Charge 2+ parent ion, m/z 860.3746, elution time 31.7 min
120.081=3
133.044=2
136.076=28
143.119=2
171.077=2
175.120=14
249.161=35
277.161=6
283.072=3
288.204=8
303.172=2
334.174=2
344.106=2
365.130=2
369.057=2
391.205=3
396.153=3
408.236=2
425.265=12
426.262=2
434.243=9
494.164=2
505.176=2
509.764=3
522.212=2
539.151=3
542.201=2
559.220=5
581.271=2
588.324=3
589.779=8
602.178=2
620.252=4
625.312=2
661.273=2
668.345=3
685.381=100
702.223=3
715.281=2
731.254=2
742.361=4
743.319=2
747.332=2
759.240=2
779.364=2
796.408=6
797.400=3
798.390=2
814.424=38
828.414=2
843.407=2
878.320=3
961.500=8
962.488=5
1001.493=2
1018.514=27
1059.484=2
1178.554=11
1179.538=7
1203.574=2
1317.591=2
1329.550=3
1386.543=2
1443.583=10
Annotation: 120.08: F immonium | 133.04: C(cam) immonium | 136.08: Y immonium | 175.12: y_1 | 249.16: a_2 | 288.20: y_2 | 334.17: b_3 | 365.13: int. C[Carbamidomethyl]GF | 369.06: int. GC[Trioxidation]C[Carbamidomethyl] | 391.21: b_4 | 408.24: y_3-NH3 | 425.27: y_3 | 509.76: y_8²⁺ | 542.20: b_5 | 581.27: y_9-NH3²⁺ | 588.32: y_4 | 589.78: y_9²⁺ | 668.35: y_5-NH3 | 685.38: y_5 | 702.22: b_6 | 731.25: a_7 | 759.24: b_7 | 796.41: y_6-H2O | 797.40: y_6-NH3 | 814.42: y_6 | 961.50: y_7 | 1001.49: y_8-NH3 | 1018.51: y_8 | 1178.55: y_9 | 1329.55: y_10 | 1386.54: y_11 | 1443.58: y_12
Ranking:
1. YIGGC[Trioxidation]C[Carbamidomethyl]GFEPYHIR - 0.90
Mods: trioxidation on C5 and carbamidomethylation on C6 | Matched intensity: 79% | Bond coverage: 12 of 13 | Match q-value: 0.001 | Measured neutral mass: 1718.735 Da

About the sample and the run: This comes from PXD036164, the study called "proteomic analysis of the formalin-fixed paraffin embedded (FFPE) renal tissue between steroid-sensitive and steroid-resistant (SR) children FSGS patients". Sample: Homo sapiens. Conditions of this sample: material: kidney biopsy, formalin-fixed paraffin-embedded; clinical group: focal segmental glomerulosclerosis (children). The digesting enzyme was trypsin. Precursors were fragmented using HCD; instrument: Q Exactive HF.